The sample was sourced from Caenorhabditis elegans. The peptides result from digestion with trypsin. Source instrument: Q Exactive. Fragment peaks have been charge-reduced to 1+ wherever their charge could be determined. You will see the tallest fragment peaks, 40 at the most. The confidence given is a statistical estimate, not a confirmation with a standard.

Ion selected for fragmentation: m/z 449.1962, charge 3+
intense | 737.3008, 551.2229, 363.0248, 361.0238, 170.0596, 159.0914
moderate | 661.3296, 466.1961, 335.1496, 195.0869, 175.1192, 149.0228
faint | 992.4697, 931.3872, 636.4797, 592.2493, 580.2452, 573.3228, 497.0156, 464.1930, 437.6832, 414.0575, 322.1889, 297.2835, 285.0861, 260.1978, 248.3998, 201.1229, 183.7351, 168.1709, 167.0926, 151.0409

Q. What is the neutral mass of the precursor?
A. It comes to 1344.567 Da, via (m/z − 1.00728) × 3.

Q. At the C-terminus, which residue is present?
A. R (arginine).

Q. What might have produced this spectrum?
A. {"WDIGHWSEC[Carbamidomethyl]R": "99%"}

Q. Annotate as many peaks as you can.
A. 159.09 (imm(W)); 167.09 (internal GH-CO); 175.12 (y1); 195.09 (internal GH); 335.15 (y2); 437.68 (y6²⁺); 464.19 (y3); 466.20 (y7²⁺); 551.22 (y4); 580.25 (y9²⁺); 737.30 (y5); 931.39 (y7)

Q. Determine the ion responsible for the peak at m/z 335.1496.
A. The ion y2 accounts for m/z 335.1496: the last 2 residues (CR), charge 1+.

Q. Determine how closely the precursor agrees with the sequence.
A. The theoretical value, m/z 449.1963, yields a relative error of -0.1 ppm.

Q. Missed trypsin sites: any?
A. Count: 0.

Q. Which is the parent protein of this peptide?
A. Protein madd-4 (madd-4, P90884), residues 812 to 821.